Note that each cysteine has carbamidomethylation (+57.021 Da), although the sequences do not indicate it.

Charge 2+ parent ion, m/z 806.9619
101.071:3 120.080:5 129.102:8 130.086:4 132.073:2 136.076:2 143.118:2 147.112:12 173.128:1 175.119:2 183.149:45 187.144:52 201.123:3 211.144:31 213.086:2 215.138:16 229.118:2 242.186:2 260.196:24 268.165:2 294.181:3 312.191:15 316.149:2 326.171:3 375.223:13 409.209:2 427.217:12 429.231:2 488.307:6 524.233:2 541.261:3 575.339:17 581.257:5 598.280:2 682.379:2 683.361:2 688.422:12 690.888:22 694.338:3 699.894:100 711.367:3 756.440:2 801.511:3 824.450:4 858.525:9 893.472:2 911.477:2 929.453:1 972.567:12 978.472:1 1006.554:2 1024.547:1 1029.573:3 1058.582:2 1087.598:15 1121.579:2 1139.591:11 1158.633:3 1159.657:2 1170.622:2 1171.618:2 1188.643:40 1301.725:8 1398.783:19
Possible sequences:
* TLPLTDNGLLSIDLK (prob. 99%)
PTMs: none; Chemical formula: C72H125N17O24; Bond coverage: 14 of 14; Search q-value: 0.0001; Protein: Uncharacterized protein (AXG93_2727s1350, A0A176VBT1); Protein's organism: Marchantia polymorpha; Precursor neutral mass: 1611.909 Da; Order not shown by the fragments: none
Peak labels:
101.071 3 ?
120.080 5 ?
129.102 8 y1-H2O
130.086 4 y1-NH3
132.073 2 ?
136.076 2 ?
143.118 2 ?
147.112 12 y1
173.128 1 internal LS-CO
175.119 2 ?
183.149 45 internal LP-CO
187.144 52 a2
201.123 3 internal LS
211.144 31 internal LP
213.086 2 ?
215.138 16 b2
229.118 2 internal ID
242.186 2 y2-H2O
260.196 24 y2
268.165 2 ?
294.181 3 b3-H2O
312.191 15 b3
316.149 2 internal SID
326.171 3 ?
375.223 13 y3
409.209 2 ?
427.217 12 internal PLTD
429.231 2 internal LSID
488.307 6 y4
524.233 2 ?
541.261 3 internal PLTDN
575.339 17 y5
581.257 5 ?
598.280 2 internal PLTDNG
682.379 2 ?
683.361 2 ?
688.422 12 y6
690.888 22 y13-H2O++
694.338 3 ?
699.894 100 y13++
711.367 3 ?
756.440 2 y14++
801.511 3 y7
824.450 4 ?
858.525 9 y8
893.472 2 ?
911.477 2 ?
929.453 1 ?
972.567 12 y9
978.472 1 ?
1006.554 2 ?
1024.547 1 ?
1029.573 3 ?
1058.582 2 ?
1087.598 15 y10
1121.579 2 ?
1139.591 11 ?
1158.633 3 ?
1159.657 2 ?
1170.622 2 ?
1171.618 2 y11-NH3
1188.643 40 y11
1301.725 8 y12
1398.783 19 y13

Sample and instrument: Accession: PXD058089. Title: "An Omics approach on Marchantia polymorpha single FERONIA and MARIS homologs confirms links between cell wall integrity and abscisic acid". organism=Marchantia polymorpha. Experimental condition: run type: fraction series; material: thallus with rhizoids; pooled conditions: Tak-1, Tak-2, Mpfer-1, Mpmri-1; extract: strong cation exchange fractionation; fraction: SCX fraction 5. Peptides were produced with trypsin as the protease. The instrument in this experiment was Q Exactive Plus; ions were fragmented by HCD.